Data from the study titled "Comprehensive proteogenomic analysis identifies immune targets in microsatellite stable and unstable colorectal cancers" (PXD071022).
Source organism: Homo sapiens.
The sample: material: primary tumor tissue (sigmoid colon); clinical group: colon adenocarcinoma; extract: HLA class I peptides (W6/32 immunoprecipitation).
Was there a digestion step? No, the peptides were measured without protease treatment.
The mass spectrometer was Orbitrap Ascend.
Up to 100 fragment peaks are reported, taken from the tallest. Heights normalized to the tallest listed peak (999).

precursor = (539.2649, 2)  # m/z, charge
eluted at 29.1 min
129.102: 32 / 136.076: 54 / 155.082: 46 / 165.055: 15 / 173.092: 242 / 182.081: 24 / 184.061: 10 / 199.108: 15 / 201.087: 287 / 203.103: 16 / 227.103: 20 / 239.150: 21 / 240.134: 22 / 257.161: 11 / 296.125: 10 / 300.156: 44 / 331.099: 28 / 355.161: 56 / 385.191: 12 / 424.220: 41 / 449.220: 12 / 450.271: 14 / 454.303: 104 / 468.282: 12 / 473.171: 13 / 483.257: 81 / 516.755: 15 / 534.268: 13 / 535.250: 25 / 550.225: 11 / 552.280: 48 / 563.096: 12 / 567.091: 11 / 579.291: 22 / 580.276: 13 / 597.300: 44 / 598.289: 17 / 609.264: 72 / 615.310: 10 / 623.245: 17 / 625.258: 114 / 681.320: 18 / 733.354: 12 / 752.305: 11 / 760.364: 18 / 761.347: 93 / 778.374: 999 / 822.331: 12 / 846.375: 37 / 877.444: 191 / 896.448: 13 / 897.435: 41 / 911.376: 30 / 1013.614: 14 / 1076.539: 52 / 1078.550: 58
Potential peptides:
#1 AEVPEQKNY, firm
Chemical formula: C47H72N12O17; Theoretical neutral mass: 1076.5138 Da; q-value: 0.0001; Protein's organism: Homo sapiens
Fragment assignments: 136.076: imm(Y), 173.092: a2, 182.081: y1, 199.108: internal PE-CO, 201.087: b2, 227.103: internal PE, 257.161: internal QK, 296.125: y2, 300.156: b3, 355.161: internal PEQ, 424.220: y3, 483.257: internal PEQK, 534.268: y4-H2O, 535.250: y4-NH3, 552.280: y4, 597.300: internal PEQKN, 681.320: y5, 760.364: y6-H2O, 761.347: y6-NH3, 778.374: y6, 877.444: y7, 896.448: b8